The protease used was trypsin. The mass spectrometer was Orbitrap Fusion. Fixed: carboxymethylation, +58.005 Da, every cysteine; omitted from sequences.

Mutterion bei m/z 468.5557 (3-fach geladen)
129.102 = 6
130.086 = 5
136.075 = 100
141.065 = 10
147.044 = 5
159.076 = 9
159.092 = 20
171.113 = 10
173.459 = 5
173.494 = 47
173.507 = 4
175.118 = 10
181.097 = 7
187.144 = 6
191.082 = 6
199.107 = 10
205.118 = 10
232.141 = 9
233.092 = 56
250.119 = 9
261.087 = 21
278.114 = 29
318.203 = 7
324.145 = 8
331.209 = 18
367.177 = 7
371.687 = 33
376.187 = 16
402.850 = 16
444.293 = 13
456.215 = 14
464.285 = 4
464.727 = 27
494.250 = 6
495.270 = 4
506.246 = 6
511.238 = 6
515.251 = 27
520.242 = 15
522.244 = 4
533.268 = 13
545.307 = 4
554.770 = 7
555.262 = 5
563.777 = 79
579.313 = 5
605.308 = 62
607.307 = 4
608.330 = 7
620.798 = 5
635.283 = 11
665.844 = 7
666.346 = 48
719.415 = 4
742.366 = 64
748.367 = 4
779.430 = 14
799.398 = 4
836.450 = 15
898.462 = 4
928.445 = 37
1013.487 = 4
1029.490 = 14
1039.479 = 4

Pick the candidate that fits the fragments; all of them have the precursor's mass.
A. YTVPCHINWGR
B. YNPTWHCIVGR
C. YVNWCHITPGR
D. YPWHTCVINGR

YNPTWHCIVGR, choice B. Matched b and y fragment ions: 3 for A, 14 for B, 3 for C and 3 for D.

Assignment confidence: 99%
Interpreted peaks:
  175.118 y1
  232.141 y2
  331.209 y3
  444.293 y4
  605.308 y5
  742.366 y6
  371.687 y6²⁺
  928.445 y7
  464.727 y7²⁺
  1029.490 y8
  515.251 y8²⁺
  563.777 y9²⁺
  376.187 y9³⁺
  620.798 y10²⁺
  278.114 b2
  456.215 y7-NH3²⁺
  506.246 y8-H2O²⁺
  554.770 y9-H2O²⁺
  555.262 y9-NH3²⁺
  261.087 b2-NH3
  250.119 a2
  171.113 internal PT-CO
  181.097 internal PT-H2O
  199.107 internal PT
  324.145 internal WH
  522.244 internal PTWH
  136.075 Y immonium
  159.092 W immonium